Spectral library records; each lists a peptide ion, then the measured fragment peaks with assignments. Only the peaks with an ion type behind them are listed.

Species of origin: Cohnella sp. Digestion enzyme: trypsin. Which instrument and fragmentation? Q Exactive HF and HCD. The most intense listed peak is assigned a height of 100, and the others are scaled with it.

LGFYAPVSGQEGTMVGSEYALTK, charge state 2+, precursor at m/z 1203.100
120.0812 | 20 Imm-F
136.0762 | 17 Imm-Y
147.1131 | 9 y(1)
169.1339 | 10 internal PV-CO
197.1282 | 14 internal PV
235.1080 | 6 internal YA
248.1607 | 20 y(2)
284.1591 | 8 internal PVS
318.1813 | 29 b(3)
361.2428 | 13 y(3)
368.1599 | 25 internal GFY
432.2820 | 10 y(4)
439.1975 | 53 internal GFYA
453.2499 | 17 a(4)
469.2398 | 6 internal PVSGQ
481.2458 | 13 b(4)
524.2880 | 34 a(5)
552.2802 | 29 b(5)
595.3452 | 10 y(5)
598.2859 | 12 internal PVSGQE
649.3422 | 6 b(6)
724.3820 | 5 y(6)
748.4041 | 12 b(7)
811.4236 | 6 y(7)
868.4442 | 45 y(8)
918.4529 | 14 y(18)-H2O++
918.9410 | 17 y(18)-NH3++
927.4523 | 100 y(18)++
954.4628 | 5 y(19)-NH3++
962.9728 | 31 y(19)++
967.5059 | 18 y(9)
1098.5417 | 17 y(10)
1121.5575 | 8 a(11)
1149.5455 | 7 b(11)
1199.5927 | 9 y(11)
1256.6201 | 32 y(12)
1385.6550 | 17 y(13)
1513.7023 | 8 y(14)
1570.7542 | 30 y(15)
1657.7745 | 40 y(16)
1835.8787 | 6 y(18)-H2O
1853.8990 | 74 y(18)
1924.8969 | 12 y(19)
Probability correct: 90%

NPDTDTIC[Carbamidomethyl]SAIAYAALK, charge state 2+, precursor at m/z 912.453
129.1024 | 36 y(1)-H2O
130.0865 | 18 y(1)-NH3
136.0761 | 58 Imm-Y
147.1132 | 40 y(1)
195.0768 | 19 b(2)-NH3
212.1039 | 55 b(2)
213.0876 | 29 internal PD
260.1974 | 23 y(2)
331.2348 | 18 y(3)
402.2729 | 23 y(4)
411.1517 | 16 b(4)-NH3
429.1654 | 27 internal PDTD
543.2054 | 16 b(5)
565.3369 | 18 y(5)
626.2455 | 15 b(6)-H2O
636.3716 | 25 y(6)
739.3300 | 15 b(7)-H2O
846.4246 | 21 y(16)-H2O++
855.4274 | 23 y(16)++
903.4363 | 41 p-H2O++
907.5188 | 28 y(9)
1067.5536 | 100 y(10)
1180.6500 | 39 y(11)
1396.7341 | 30 y(13)
1497.7518 | 18 y(14)
Probability correct: 99%

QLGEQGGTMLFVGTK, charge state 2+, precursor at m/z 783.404
101.0714 | 16 a(1)
102.0554 | 20 Imm-E
120.0813 | 13 Imm-F
129.1025 | 15 y(1)-H2O
130.0869 | 7 y(1)-NH3
147.1131 | 21 y(1)
159.0770 | 9 internal GT
187.0715 | 49 internal GE
214.1551 | 62 a(2)
224.1389 | 10 b(2)-H2O
225.1243 | 15 b(2)-NH3
242.1501 | 28 b(2)
248.1611 | 8 y(2)
297.1195 | 8 internal GEQ-H2O
299.1725 | 9 b(3)
305.1822 | 52 y(3)
315.1310 | 14 internal GEQ
404.2513 | 31 y(4)
410.2087 | 12 b(4)-H2O
411.1887 | 13 b(4)-NH3
428.2155 | 13 b(4)
551.3237 | 26 y(5)
560.7955 | 10 y(11)-H2O++
561.2969 | 10 y(11)-H2O++ 13C
664.4113 | 14 y(6)
774.3981 | 100 p-H2O++
795.4473 | 16 y(7)
896.4877 | 9 y(8)
953.5126 | 18 y(9)
992.5215 | 11 y(10)-H2O
1010.5339 | 69 y(10)
1120.5713 | 10 y(11)-H2O
1121.5637 | 19 y(11)-NH3
1138.5963 | 23 y(11)
1144.5453 | 8 b(11)-H2O
1324.6622 | 42 y(13)
Probability correct: 99%

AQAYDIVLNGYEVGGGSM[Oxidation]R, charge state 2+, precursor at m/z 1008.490
175.1189 | 52 y(1)
200.1033 | 95 b(2)
271.1397 | 63 b(3)
580.2511 | 60 y(6)
662.3191 | 77 b(6)
808.3580 | 43 y(8)
999.4715 | 58 p-H2O++
1028.4434 | 73 y(10)
1078.4917 | 52 y(11)-CH4SO
1142.4824 | 84 y(11)
1191.5768 | 51 b(11)-NH3
1255.5746 | 100 y(12)
Probability correct: 90%